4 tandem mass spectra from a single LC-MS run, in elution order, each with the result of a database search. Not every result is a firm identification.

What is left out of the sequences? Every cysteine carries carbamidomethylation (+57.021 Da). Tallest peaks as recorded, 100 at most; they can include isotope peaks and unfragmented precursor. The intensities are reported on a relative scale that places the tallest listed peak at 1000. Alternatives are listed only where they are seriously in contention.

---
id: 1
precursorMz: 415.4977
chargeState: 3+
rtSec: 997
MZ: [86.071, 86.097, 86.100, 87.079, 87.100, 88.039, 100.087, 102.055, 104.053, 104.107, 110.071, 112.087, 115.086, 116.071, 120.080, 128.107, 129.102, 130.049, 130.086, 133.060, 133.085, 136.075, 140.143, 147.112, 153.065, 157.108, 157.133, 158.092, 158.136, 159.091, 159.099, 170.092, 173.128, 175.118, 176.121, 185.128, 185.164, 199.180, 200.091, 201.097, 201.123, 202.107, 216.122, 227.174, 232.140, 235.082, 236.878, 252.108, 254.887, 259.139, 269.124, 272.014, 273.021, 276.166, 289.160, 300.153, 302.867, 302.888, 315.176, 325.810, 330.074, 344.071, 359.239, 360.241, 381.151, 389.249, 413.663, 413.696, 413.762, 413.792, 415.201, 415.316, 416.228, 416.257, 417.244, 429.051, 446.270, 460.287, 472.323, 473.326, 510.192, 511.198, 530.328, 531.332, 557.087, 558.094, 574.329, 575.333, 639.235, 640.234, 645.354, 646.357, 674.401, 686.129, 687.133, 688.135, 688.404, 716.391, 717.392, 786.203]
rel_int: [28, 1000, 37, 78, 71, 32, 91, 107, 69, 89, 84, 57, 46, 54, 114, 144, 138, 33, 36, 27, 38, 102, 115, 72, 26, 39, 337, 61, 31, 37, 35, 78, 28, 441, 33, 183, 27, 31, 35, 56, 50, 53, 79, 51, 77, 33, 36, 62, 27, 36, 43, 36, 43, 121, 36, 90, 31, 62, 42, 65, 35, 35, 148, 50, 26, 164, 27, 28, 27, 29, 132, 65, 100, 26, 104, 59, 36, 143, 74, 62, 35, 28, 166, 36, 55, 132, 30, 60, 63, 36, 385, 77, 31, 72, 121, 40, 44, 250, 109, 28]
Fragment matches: 86.10 immonium L/I, 87.10 immonium L/I 13C, 102.06 immonium E, 104.05 immonium M, 112.09 immonium R-NH3, 157.11 y1-H2O, 158.09 y1-NH3, 175.12 y1, 176.12 y1 13C, 259.14 y2-NH3, 276.17 y2, 300.15 int(EVA), 389.25 y3, 460.29 y4, 557.09 b4, 686.13 b5, 688.40 y6
Top hit: NMEEEVAITR and an iron(III) ion in place of three protons (+52.911 Da), position not fixed by the fragments
How sure: 90%
Protein match: 2-oxoglutarate dehydrogenase complex component E1 (Ogdh, Q60597)

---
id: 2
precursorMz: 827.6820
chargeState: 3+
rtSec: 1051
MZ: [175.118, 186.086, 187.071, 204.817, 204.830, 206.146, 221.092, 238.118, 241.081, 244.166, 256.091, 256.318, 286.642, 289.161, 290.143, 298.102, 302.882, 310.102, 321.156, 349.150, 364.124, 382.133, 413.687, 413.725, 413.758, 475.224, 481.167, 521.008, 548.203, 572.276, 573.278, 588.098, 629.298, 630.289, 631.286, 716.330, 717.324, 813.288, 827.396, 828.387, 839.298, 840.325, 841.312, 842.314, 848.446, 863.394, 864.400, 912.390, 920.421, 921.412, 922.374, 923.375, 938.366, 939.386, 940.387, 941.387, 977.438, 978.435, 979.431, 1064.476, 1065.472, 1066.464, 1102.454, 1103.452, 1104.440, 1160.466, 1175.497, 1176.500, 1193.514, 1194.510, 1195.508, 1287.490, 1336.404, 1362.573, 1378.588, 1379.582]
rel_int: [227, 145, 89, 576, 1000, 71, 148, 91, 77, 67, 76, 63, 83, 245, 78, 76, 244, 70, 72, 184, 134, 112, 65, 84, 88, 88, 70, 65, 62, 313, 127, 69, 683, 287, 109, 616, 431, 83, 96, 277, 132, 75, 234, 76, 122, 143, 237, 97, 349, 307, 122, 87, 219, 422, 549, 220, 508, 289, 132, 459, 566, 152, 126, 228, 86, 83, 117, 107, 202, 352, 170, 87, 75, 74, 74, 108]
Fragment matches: 175.12 y1, 186.09 int(GQ), 187.07 int(GE), 221.09 int(YG), 238.12 y4^2, 286.64 y5^2, 289.16 y2, 349.15 int(YGQ), 364.12 b3-H2O, 382.13 b3, 475.22 y4, 548.20 b5-H2O, 572.28 y5, 573.28 y5 13C, 629.30 y6, 716.33 y7, 841.31 b8, 842.31 b8 13C, 863.39 y8, 912.39 a9, 920.42 y9, 922.37 b9-H2O, 923.38 b9-H2O 13C, 940.39 b9, 941.39 b9 13C, 977.44 y10, 978.44 y10 13C, 979.43 y10 13C2, 1064.48 y11, 1065.47 y11 13C, 1103.45 b10, 1160.47 b11, 1175.50 y12-H2O, 1176.50 y12-H2O 13C, 1193.51 y12, 1378.59 y14, 1379.58 y14 13C
Top hit: Q[Deamidated]DHPSSMGVYGQESGGFSGPGENR
How sure: 98%
Protein match: RNA-binding protein EWS (Ewsr1, Q61545)

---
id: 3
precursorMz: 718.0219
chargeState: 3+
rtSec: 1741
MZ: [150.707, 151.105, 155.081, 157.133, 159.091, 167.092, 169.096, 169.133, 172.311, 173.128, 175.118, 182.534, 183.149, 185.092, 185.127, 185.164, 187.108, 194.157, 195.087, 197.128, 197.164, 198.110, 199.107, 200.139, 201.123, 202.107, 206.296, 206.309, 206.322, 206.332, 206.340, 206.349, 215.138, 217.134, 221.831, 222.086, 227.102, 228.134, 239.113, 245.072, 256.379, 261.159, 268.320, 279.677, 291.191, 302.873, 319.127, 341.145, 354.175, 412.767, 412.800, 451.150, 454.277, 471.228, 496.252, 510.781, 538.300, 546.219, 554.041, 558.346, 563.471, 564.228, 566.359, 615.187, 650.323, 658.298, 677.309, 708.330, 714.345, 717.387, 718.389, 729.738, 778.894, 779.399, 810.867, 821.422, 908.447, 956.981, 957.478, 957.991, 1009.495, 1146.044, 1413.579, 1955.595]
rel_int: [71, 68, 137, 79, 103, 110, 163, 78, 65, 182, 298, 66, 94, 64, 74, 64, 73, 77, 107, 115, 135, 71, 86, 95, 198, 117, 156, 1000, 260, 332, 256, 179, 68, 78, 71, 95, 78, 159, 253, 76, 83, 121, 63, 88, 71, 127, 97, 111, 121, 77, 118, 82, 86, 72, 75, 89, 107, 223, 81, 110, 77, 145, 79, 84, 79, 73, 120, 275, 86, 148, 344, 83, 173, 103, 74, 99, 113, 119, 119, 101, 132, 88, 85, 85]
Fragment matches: 175.12 y1, 319.13 b2, 496.25 y4, 546.22 b5-H2O, 564.23 b5, 677.31 b6, 708.33 y6, 821.42 y7, 908.45 y8, 1009.50 y9
Top hit: [Delta:H(2)C(2)]-YESSALPAGQLTSLPDYASR
How sure: 40%

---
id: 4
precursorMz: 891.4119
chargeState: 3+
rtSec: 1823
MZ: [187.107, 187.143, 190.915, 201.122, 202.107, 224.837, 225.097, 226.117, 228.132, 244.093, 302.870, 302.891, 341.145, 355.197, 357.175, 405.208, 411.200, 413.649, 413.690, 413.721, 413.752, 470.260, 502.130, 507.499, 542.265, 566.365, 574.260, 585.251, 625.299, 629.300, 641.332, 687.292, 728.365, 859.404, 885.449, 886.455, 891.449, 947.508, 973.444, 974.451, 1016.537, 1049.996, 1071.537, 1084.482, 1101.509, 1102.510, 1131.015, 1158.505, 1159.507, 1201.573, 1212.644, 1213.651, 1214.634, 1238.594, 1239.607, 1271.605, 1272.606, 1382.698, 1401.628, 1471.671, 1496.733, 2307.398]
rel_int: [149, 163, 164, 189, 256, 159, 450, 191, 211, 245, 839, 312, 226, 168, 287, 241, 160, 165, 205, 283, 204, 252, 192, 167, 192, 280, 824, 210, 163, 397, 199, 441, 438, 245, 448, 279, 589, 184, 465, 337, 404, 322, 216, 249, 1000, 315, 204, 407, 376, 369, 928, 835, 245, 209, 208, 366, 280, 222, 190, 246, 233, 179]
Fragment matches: 225.10 b2, 405.21 y3, 411.20 b4, 542.27 y4, 574.26 b5, 585.25 int(PTQEE), 629.30 y5, 728.37 y6, 859.40 y7, 973.44 y8, 974.45 y8 13C, 1084.48 y9-NH3, 1101.51 y9, 1102.51 y9 13C, 1131.02 y19^2, 1158.51 b10, 1159.51 b10 13C, 1271.61 b11, 1272.61 b11 13C, 1471.67 b13, 1496.73 y13-NH3
Top hit: HSSVYPTQEELEAVQNMVSHTER picked at isotope +1
How sure: 75%

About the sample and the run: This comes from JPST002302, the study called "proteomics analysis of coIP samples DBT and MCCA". The analysed material came from Mus musculus. The proteins underwent trypsin digestion. The spectra come from Q Exactive, and fragmentation was by HCD.